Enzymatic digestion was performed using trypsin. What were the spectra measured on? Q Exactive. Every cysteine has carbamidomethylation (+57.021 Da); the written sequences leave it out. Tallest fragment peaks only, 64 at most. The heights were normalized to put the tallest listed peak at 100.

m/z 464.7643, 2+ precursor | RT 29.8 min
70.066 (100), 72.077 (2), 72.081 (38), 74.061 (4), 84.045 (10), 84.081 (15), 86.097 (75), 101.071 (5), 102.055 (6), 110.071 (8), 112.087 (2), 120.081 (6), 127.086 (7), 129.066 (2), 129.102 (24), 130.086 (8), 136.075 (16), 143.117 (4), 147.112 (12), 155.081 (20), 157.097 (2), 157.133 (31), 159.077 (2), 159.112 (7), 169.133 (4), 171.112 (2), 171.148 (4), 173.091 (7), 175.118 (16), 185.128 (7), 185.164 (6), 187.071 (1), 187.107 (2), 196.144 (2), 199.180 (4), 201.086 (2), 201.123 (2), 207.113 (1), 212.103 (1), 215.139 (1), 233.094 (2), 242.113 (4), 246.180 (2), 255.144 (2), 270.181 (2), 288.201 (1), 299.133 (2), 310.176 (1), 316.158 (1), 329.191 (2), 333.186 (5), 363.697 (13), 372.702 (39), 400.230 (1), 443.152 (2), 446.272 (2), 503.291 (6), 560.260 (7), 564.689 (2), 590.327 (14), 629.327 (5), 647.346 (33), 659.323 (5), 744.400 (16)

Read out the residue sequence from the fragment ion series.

Precursor at m/z 464.7643 and 2+, hence neutral mass 927.514 Da.

y-ion ladder, read starting at the C-terminus, from H2O plus a proton (19.018):
y1 175.118: +156.100 = R
y3 333.186: +158.068 = a gap that could be A + S, or G + T
y4 446.272: +113.086 = L/I
y5 503.291: +57.019 = G
y6 590.327: +87.036 = S
y7 647.346: +57.019 = G
y8 744.400: +97.054 = P
From the last y ion up to MH+: 184.12 = a gap that could be A + L/I

Together the steps give [184.12]PGSGL[158.068]R, with each open stretch written as its mass. Each L may be isoleucine.

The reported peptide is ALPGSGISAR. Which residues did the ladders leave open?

AL accounts for the 184.12 gap (calc. 184.121).
SA accounts for the 158.068 gap (calc. 158.069).
The whole peptide comes to 927.514 Da, against 927.514 measured.

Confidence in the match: firm, 99%
Annotation: imm P 70.066, imm L/I 86.097, y(8)++ 372.702, y(7)+ 647.346, a(2)+ 157.133, PG internal 155.081, y(8)+ 744.400, y(1)+ 175.118, y(6)+ 590.327, y(8)-H2O++ 363.697, b(2)+ 185.128, PG-CO internal 127.086, y(5)+ 503.291, y(7)-H2O+ 629.327, y(3)+ 333.186, GI-CO internal 143.117, PGS internal 242.113, GI internal 171.112, SA internal 159.077, IS internal 201.123, imm R-NH3 112.087, y(4)+ 446.272, PGSG internal 299.133, y(3)-NH3+ 316.158